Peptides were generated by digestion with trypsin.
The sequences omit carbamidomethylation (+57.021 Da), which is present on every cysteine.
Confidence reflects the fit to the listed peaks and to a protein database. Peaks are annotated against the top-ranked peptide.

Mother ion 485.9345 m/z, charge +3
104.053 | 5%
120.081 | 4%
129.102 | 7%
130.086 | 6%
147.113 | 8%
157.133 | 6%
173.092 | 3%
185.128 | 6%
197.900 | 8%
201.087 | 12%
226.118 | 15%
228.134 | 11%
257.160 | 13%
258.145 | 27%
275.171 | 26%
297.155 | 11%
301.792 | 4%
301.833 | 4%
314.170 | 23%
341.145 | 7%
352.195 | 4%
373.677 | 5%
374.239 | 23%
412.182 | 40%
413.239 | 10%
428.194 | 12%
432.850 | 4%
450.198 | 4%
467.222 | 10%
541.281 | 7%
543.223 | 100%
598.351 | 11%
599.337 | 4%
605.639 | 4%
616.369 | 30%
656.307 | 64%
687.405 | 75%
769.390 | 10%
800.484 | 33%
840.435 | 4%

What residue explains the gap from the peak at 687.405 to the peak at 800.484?
The peaks are 113.079 apart, matching leucine or isoleucine (L/I) with residue mass 113.084.

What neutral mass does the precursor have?
Applying (m/z − 1.00728) × 3 yields 1454.782 Da.

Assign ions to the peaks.
* 147.113 = y1 +K
* 275.171 = y2 +Q
* 374.239 = y3 +V
* 616.369 = y5 +EL
* 687.405 = y6 +A
* 800.484 = y7 +L
* 341.145 = b4
* 412.182 = b5 +A
* 543.223 = b6 +M
* 656.307 = b7 +I
* 769.390 = b8 +L
* 840.435 = b9 +A
* 129.102 = y1-H2O
* 130.086 = y1-NH3
* 257.160 = y2-H2O
* 258.145 = y2-NH3
* 598.351 = y5-H2O
* 599.337 = y5-NH3
* 157.133 = int LA-CO
* 173.092 = int AE-CO
* 185.128 = int LA
* 201.087 = int AE
* 226.118 = int PGA
* 228.134 = int VQ
* 297.155 = int PGAA
* 314.170 = int LAE
* 413.239 = int AELV
* 428.194 = int PGAAM
* 541.281 = int PGAAMI
* 104.053 = imm(M)

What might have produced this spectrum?
DPGAAMILAELVQK (confidence 99%)

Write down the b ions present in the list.
b4, b5, b6, b7, b8 and b9.